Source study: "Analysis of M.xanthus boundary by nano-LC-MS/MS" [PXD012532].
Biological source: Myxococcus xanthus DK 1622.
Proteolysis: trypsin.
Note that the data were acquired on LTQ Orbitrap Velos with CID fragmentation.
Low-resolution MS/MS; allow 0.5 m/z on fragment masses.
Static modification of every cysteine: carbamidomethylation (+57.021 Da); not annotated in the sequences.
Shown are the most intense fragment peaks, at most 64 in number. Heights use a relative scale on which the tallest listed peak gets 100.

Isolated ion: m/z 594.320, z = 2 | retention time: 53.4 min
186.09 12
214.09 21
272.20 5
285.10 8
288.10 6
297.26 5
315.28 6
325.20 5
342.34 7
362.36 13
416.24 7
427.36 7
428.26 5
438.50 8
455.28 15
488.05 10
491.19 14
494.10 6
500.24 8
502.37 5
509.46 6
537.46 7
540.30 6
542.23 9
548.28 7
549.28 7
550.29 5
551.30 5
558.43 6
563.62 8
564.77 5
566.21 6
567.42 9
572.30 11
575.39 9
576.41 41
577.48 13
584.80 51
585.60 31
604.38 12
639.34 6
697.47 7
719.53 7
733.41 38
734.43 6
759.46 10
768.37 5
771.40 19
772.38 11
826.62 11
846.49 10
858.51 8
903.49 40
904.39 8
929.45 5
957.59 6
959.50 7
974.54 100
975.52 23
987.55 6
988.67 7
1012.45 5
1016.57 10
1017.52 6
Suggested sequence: NVAGIEIENTK
Match probability: 0.99
Could also be: n/a
Modifications: none; Formula: C50H86N14O19; Intensity explained: 46%; Backbone bonds with an ion: 8 of 10; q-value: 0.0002; Protein: Right handed beta helix domain-containing protein (MXAN_7112, Q1CWJ8); Location: 269-279; Measured neutral mass: 1186.625 Da
Peaks accounted for:
| m/z | ion |
|---|---|
| 362.36 | y3 |
| 491.19 | y4 |
| 604.38 | y5 |
| 733.41 | y6 |
| 846.49 | y7 |
| 903.49 | y8 |
| 974.54 | y9 |
| 488.05 | y9 2+ |
| 537.46 | y10 2+ |
| 214.09 | b2 |
| 285.10 | b3 |
| 342.34 | b4 |
| 455.28 | b5 |
| 697.47 | b7 |
| 957.59 | y9-NH3 |
| 325.20 | b4-NH3 |
| 186.09 | a2 |
| 734.43 | y6 13C |
| 904.39 | y8 13C |
| 975.52 | y9 13C |